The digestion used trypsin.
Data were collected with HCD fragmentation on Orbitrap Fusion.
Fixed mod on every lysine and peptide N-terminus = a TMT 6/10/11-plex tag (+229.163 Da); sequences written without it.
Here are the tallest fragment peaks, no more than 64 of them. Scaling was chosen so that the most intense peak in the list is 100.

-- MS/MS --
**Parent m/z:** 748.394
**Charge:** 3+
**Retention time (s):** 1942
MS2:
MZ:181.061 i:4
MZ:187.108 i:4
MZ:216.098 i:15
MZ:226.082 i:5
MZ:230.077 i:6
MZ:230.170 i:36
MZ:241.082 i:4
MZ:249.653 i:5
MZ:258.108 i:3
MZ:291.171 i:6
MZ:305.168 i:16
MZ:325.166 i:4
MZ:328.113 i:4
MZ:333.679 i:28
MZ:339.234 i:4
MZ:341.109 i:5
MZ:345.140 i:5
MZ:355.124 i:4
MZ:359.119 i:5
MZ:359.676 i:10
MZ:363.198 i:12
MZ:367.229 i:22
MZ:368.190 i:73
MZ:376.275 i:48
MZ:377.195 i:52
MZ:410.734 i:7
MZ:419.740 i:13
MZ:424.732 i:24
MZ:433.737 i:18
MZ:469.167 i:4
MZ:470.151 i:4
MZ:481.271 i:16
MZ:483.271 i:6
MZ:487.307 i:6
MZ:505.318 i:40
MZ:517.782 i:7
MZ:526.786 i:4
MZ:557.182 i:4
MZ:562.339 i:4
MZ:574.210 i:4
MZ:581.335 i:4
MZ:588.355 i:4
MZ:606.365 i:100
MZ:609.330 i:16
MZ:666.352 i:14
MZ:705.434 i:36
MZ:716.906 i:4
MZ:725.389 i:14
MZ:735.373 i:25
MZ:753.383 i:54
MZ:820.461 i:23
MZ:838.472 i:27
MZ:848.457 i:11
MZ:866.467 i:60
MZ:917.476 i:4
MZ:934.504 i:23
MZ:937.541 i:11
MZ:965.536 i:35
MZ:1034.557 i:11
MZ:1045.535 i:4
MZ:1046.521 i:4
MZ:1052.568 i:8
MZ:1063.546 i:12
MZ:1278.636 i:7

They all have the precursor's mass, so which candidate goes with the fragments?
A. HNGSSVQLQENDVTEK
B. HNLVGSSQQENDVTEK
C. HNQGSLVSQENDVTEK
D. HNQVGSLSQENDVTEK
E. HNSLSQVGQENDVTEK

HNQGSLVSQENDVTEK, candidate C. Match counts for b and y ions: 12 for A, 12 for B, 23 for C, 17 for D and 12 for E.

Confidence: 99%
What each peak is:
ion	m/z
y1	376.275
y2	505.318
y3	606.365
y4	705.434
y5	820.461
y5++	410.734
y6	934.504
y7	1063.546
y9	1278.636
b1	367.229
b2	481.271
b3	609.330
b3++	305.168
b4	666.352
b4++	333.679
b5	753.383
b5++	377.195
b6	866.467
b6++	433.737
b7	965.536
b7++	483.271
b8	1052.568
b8++	526.786
y2-H2O	487.307
y3-H2O	588.355
y6-NH3	917.476
y7-H2O	1045.535
y7-NH3	1046.521
b4-NH3++	325.166
b5-H2O	735.373
b5-H2O++	368.190
b6-H2O	848.457
b6-H2O++	424.732
b8-H2O	1034.557
b8-H2O++	517.782
a1	339.234
a3	581.335
a5	725.389
a6	838.472
a7	937.541
VS internal	187.108
SQ internal	216.098
ND internal	230.077
QE internal	258.108
END-H2O internal	341.109
SQE internal	345.140
END internal	359.119
cleaved tag	230.170